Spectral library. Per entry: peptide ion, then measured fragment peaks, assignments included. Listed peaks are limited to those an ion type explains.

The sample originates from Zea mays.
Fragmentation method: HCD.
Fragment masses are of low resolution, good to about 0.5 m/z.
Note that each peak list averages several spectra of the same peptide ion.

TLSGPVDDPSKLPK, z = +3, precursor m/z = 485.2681
> 129.1 / 444 (y1-H2O)
> 197.1 / 241 (b2-H2O)
> 215.1 / 493 (b2)
> 227.2 / 86 (y2-NH3)
> 244.1 / 1000 (y2)
> 341.1 / 154 (b4-H2O)
> 438.2 / 101 (b5-H2O)
> 450.3 / 77 (y8(2+))
> 499.7 / 66 (y9(2+))
> 548.4 / 709 (y10(2+))
> 577.0 / 295 (y11(2+))
> 611.4 / 95 (y12-H2O(2+))
> 620.4 / 711 (y12(2+))
> 669.4 / 752 (y6)
> 670.4 / 280 (y6 M+1)
> 784.4 / 212 (y7)
> 785.3 / 74 (b8)
> 899.4 / 541 (y8)
> 900.4 / 259 (y8 M+1)
> 998.5 / 251 (y9)
> 999.5 / 110 (y9 M+1)
> 1095.5 / 39 (y10)
Chance of being right: 0.99

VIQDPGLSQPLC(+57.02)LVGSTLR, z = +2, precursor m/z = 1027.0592
> 175.2 / 303 (y1)
> 185.2 / 311 (a2)
> 213.1 / 197 (b2)
> 533.4 / 320 (y5)
> 613.5 / 148 (y11-H2O(2+))
> 632.4 / 196 (y6)
> 745.6 / 130 (y7)
> 799.7 / 382 (y15(2+))
> 905.6 / 166 (y8)
> 1115.7 / 1000 (y10)
> 1116.7 / 347 (y10 M+1)
> 1243.8 / 252 (y11)
> 1330.8 / 445 (y12)
> 1331.9 / 250 (y12 M+1)
> 1598.0 / 463 (y15)
> 1599.2 / 207 (y15 M+1)
Chance of being right: 0.99

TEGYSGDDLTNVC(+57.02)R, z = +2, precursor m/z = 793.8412
> 136.0 / 380 (imm Y)
> 175.1 / 375 (y1)
> 203.2 / 414 (a2)
> 231.2 / 656 (b2)
> 288.2 / 420 (b3)
> 335.3 / 193 (y2)
> 423.3 / 174 (a4)
> 497.0 / 148 (y8(2+))
> 548.4 / 245 (y4)
> 649.4 / 352 (y5)
> 650.4 / 180 (y5 M+1)
> 762.4 / 527 (y6)
> 763.5 / 224 (y6 M+1)
> 785.1 / 237 (parent-H2O(2+))
> 877.4 / 511 (y7)
> 992.6 / 152 (y8)
> 1049.5 / 587 (y9)
> 1050.6 / 211 (y9 M+1)
> 1136.6 / 1000 (y10)
> 1137.6 / 284 (y10 M+1)
> 1356.7 / 302 (y12)
> 1357.7 / 260 (y12 M+1)
Chance of being right: 0.99

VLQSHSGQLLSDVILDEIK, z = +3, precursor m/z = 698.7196
> 371.3 / 149 (y3-H2O)
> 389.3 / 147 (y3)
> 475.9 / 231 (b9(2+))
> 504.4 / 363 (y4)
> 652.4 / 111 (b6)
> 730.6 / 792 (y6)
> 731.5 / 249 (y6 M+1)
> 819.5 / 108 (b8-H2O)
> 829.6 / 338 (y7)
> 837.5 / 1000 (b8)
> 838.5 / 435 (b8 M+1)
> 944.6 / 371 (y8)
> 945.6 / 146 (y8 M+1)
> 950.6 / 992 (b9)
> 951.6 / 423 (b9 M+1)
> 1013.7 / 69 (y9-H2O)
> 1063.6 / 143 (b10)
> 1144.7 / 227 (y10)
> 1145.7 / 107 (y10 M+1)
Chance of being right: 0.99

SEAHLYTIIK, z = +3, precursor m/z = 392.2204
> 136.0 / 810 (imm Y)
> 147.2 / 1000 (y1)
> 189.1 / 674 (a2)
> 199.2 / 126 (b2-H2O)
> 217.2 / 212 (b2)
> 242.2 / 128 (y2-H2O)
> 260.2 / 648 (y2 or a3)
> 373.3 / 118 (y3)
> 425.3 / 278 (b4)
> 444.4 / 246 (y7(2+))
> 474.4 / 223 (y4)
> 538.4 / 154 (b5)
> 637.5 / 296 (y5)
> 750.6 / 331 (y6)
Chance of being right: 0.99